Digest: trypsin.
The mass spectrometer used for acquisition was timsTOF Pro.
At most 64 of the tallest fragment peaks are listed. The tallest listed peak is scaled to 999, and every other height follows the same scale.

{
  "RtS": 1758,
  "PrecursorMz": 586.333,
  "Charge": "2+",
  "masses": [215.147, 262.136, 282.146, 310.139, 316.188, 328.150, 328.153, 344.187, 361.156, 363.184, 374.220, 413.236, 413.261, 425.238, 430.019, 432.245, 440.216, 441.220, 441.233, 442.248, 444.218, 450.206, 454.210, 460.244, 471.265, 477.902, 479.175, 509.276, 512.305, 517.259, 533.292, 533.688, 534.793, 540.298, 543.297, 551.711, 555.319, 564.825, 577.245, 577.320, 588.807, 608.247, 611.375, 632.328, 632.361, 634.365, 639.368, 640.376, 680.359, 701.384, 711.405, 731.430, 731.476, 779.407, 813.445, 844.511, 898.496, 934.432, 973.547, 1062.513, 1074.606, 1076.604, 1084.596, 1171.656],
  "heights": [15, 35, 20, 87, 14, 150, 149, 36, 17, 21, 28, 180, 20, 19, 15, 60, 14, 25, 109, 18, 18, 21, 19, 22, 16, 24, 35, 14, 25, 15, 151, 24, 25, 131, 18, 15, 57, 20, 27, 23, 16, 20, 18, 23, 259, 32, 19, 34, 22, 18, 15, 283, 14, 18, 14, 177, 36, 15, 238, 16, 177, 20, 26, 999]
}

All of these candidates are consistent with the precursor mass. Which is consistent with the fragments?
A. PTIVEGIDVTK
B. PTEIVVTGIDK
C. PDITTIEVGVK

B: PTEIVVTGIDK.

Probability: 99%
Fragment assignments: 1171.66 = parent | 731.43 = y7 | 632.36 = y6 | 973.55 = y9 | 413.24 = a4 | 844.51 = y8 | 1074.61 = y10 | 533.29 = y5 | 328.15 = b3 | 540.30 = b5 | 441.23 = b4 | 310.14 = b3-H2O | 432.25 = y4 | 262.14 = y2 | 512.31 = a5 | 577.32 = parent-H2O++ | 639.37 = b6 | 611.38 = a6